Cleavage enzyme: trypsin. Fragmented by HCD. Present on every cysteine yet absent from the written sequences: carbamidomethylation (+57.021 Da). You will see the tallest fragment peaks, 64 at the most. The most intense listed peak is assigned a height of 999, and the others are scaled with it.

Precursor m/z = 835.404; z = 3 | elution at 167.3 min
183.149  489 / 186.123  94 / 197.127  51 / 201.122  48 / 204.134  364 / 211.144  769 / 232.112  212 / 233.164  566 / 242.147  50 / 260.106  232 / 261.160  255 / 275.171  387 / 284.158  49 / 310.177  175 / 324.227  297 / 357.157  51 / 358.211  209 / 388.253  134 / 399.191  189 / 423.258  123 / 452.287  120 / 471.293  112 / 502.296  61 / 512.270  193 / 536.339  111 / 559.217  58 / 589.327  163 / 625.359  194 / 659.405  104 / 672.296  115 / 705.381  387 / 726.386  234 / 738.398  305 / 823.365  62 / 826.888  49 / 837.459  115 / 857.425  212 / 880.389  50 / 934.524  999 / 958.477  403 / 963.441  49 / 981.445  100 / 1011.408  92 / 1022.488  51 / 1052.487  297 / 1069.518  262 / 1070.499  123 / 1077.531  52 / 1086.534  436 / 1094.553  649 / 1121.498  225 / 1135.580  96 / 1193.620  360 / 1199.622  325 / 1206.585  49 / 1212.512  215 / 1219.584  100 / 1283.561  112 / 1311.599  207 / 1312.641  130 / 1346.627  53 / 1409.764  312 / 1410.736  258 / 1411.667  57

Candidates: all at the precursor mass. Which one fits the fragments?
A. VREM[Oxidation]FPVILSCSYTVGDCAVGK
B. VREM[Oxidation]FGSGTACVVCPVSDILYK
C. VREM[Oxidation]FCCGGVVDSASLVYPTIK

Result: B, VREM[Oxidation]FGSGTACVVCPVSDILYK. b and y ions matched to peaks: 2 for A, 14 for B and 2 for C.

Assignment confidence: near certain, 99%
Annotation: 284.158 (internal-PVS), 310.177 (y2), 357.157 (internal-VCP), 423.258 (y3), 512.270 (internal-PVSDI), 536.339 (y4), 738.398 (y6), 823.365 (b7), 837.459 (y7), 880.389 (b8), 934.524 (y8), 963.441 (b9-H2O), 981.445 (b9), 1052.487 (b10), 1077.531 (y9-NH3), 1094.553 (y9), 1193.620 (y10), 1212.512 (b11), 1311.599 (b12)
Apparently also in the isolation window: LFPLIQTMHSNLAGK (2+, m/z 835.46): 204.134 (y2), 261.160 (b2), 275.171 (y3), 358.211 (b3), 388.253 (y4), 471.293 (b4), 502.296 (y5), 589.327 (y6), 726.386 (y7), 857.425 (y8), 958.477 (y9), 1086.534 (y10), 1199.622 (y11)